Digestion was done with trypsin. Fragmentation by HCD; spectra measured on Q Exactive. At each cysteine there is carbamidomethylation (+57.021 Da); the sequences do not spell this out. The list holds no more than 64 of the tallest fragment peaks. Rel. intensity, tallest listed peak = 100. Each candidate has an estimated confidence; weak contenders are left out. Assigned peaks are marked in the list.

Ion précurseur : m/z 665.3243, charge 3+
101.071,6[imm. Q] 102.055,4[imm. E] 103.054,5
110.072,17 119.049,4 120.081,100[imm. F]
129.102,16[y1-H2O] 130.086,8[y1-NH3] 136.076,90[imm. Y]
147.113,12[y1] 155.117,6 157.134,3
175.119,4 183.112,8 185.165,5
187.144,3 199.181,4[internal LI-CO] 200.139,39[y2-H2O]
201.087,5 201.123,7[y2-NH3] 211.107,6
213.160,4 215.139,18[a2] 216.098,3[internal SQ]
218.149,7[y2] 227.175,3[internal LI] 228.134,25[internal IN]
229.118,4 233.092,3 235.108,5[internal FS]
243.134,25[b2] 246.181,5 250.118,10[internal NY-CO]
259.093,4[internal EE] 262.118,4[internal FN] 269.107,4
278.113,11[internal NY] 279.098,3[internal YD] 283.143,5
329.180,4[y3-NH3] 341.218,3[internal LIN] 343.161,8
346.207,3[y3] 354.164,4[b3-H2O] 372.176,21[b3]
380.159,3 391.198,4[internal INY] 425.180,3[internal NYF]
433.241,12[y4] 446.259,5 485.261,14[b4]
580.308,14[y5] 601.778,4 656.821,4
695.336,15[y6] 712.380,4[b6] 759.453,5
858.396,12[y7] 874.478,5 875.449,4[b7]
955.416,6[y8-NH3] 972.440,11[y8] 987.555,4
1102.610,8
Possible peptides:
#1 IEELINYFNYDFSQAK (0.99)
Modifications: none
Precursor mass error: +2.1 ppm
Explained intensity: 80%